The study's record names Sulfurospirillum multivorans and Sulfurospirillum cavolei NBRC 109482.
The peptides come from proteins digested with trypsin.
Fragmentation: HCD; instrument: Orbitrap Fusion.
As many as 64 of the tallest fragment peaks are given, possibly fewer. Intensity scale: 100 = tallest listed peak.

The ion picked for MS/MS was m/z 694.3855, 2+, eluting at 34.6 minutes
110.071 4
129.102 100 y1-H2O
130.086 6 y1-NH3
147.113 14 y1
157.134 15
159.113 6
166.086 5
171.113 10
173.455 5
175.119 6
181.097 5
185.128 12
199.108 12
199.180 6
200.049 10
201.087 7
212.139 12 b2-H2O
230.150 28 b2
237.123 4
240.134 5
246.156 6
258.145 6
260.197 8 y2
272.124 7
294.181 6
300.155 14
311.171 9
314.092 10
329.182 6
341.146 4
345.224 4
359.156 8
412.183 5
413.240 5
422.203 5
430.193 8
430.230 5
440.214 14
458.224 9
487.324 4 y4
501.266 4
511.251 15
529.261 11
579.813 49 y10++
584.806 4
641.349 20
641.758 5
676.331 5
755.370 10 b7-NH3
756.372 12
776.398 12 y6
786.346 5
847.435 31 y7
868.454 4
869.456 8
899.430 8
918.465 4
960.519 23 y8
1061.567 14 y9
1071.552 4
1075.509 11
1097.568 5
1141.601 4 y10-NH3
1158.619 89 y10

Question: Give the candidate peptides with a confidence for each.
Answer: TKPTIAC[+57.0215]ENLLK (99%)

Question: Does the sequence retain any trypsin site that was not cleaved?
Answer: No site was missed.